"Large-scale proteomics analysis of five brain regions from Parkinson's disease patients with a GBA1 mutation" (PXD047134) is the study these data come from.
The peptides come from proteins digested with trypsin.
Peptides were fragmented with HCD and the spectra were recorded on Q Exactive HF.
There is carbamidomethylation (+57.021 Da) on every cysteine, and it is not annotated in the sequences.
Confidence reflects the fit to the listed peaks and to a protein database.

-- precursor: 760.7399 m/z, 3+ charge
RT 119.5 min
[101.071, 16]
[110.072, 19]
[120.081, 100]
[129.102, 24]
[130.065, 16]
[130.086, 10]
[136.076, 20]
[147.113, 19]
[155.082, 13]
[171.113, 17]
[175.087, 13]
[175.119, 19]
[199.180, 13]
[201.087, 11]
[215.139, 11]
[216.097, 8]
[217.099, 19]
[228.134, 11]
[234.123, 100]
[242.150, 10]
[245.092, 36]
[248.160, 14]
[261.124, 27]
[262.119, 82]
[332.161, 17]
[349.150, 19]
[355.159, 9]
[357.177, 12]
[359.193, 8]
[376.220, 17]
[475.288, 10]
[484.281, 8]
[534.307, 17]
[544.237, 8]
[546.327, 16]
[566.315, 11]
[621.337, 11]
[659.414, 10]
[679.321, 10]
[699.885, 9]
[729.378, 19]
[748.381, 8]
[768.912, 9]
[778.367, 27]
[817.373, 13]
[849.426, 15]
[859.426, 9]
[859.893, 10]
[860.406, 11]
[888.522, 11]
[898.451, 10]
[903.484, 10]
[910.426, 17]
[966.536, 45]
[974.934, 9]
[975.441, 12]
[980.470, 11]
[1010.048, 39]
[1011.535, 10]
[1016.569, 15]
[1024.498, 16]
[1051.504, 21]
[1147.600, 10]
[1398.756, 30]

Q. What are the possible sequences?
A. {"NFSPTVVHPGDLQTQLAVQTK": "99%"}

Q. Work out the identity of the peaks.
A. 101.071 imm(Q), 110.072 imm(H), 120.081 imm(F), 129.102 y1-H2O, 130.086 y1-NH3, 147.113 y1, 155.082 internal PG, 171.113 internal AV, 228.134 internal VQ, 234.123 a2, 242.150 internal LQ, 245.092 b2-NH3, 248.160 y2, 262.119 b2, 332.161 internal FSP, 349.150 b3, 357.177 internal DLQ, 359.193 y3-NH3, 376.220 y3, 475.288 y4, 534.307 internal PTVVH, 546.327 y5, 659.414 y6, 699.885 y13^2, 859.426 b16-NH3^2, 888.522 y8, 966.536 y18^2, 1010.048 y19^2, 1016.569 y9, 1398.756 y13